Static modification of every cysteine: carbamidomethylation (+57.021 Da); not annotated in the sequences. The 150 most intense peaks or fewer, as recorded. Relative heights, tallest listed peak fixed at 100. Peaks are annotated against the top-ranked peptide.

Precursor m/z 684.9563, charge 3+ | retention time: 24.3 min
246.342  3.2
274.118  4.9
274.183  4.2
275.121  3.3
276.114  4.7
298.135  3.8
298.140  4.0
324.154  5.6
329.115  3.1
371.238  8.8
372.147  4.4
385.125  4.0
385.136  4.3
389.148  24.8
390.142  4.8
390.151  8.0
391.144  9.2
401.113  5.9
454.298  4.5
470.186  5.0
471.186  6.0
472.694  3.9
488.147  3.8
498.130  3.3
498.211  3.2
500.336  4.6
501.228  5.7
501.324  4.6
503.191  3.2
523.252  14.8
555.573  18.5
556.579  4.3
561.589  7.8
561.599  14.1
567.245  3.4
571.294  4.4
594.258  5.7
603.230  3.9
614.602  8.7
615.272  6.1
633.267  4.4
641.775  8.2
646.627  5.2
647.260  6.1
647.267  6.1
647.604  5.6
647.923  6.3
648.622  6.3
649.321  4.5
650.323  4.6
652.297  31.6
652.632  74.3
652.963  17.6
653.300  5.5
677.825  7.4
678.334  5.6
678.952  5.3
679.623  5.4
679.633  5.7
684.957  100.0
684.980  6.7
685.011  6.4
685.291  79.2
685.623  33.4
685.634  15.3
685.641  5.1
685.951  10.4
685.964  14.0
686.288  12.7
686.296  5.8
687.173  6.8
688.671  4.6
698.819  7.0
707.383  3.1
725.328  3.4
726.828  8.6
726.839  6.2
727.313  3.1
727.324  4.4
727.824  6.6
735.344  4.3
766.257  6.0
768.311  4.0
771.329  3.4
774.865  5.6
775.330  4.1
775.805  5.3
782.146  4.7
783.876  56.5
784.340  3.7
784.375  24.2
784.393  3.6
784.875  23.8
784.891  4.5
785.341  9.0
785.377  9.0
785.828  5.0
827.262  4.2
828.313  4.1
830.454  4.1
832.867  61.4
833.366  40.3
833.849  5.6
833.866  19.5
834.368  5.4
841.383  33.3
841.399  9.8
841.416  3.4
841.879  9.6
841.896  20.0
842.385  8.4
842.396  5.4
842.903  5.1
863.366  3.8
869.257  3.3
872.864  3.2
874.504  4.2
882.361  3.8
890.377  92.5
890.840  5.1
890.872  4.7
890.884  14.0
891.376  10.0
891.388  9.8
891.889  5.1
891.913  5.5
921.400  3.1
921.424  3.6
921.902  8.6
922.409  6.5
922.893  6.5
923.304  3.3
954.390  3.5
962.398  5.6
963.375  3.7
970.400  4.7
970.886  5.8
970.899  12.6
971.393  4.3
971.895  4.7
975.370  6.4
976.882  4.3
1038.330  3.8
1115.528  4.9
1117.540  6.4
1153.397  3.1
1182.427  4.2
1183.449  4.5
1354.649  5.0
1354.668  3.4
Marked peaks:
* 684.957 = p^3
* 890.377 = y15^2
* 685.291 = p^3 isotope
* 832.867 = y14^2
* 783.876 = y14-H3PO4^2
* 833.366 = y14^2 isotope
* 685.623 = p^3 2nd isotope
* 841.383 = y15-H3PO4^2
* 652.297 = p-H3PO4^3
* 389.148 = b3
* 784.375 = y14-H3PO4^2 isotope
* 784.875 = y14-H3PO4^2 2nd isotope
* 833.866 = y14^2 2nd isotope
* 555.573 = y14^3
* 890.884 = y15^2 isotope
* 891.376 = y15^2 2nd isotope
* 891.388 = y15^2 2nd isotope
* 841.879 = y15-H3PO4^2 isotope
* 785.377 = y14-H3PO4^2 3rd isotope
* 371.238 = y3
* 726.828 = y12^2
* 842.385 = y15-H3PO4^2 2nd isotope
* 641.775 = y10^2
* 390.151 = b3 isotope
* 677.825 = y12-H3PO4^2
* 727.824 = y12^2 2nd isotope
* 647.260 = y16^3
* 501.228 = internal EDQK
* 834.368 = y14^2 3rd isotope
* 678.952 = p-H2O^3
* 891.889 = y15^2 3rd isotope
* 274.118 = b2
* 1115.528 = y9
* 970.400 = y16^2
* 890.872 = y15^2 isotope
* 649.321 = y11-H3PO4^2
* 727.324 = y12^2 isotope
* 633.267 = y10-NH3^2
* 385.136 = internal DPDG
* 735.344 = y13-H3PO4^2
* 274.183 = y2
* 775.330 = y13-H2O^2
* 488.147 = internal CDPD
* 784.340 = y13^2
* 771.329 = b7
* 1354.668 = y12-H3PO4
* 921.400 = y16-H3PO4^2
Call: LCDPDGLS[+79.9663]DEEDQKPVR (confident, 99%)
Chemical formula: C80H130N23O36PS; Calculated mass: 2051.8507 Da; Precursor error: -1.8 ppm; Backbone bonds with an ion: 9 of 16; Protein: Protein cramped-like (CRAMP1, Q96RY5); Location: 300-316; Order not shown by the fragments: G6-L7, D9-K14, V16-R17

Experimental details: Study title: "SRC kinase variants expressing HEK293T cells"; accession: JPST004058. Derived from Homo sapiens. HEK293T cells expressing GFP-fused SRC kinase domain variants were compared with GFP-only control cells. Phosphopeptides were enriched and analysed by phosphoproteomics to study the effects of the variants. Sample conditions: strain: HEK293T; material: cell lysate; extract: TiO2 phosphopeptide enrichment. The peptides come from proteins digested with trypsin.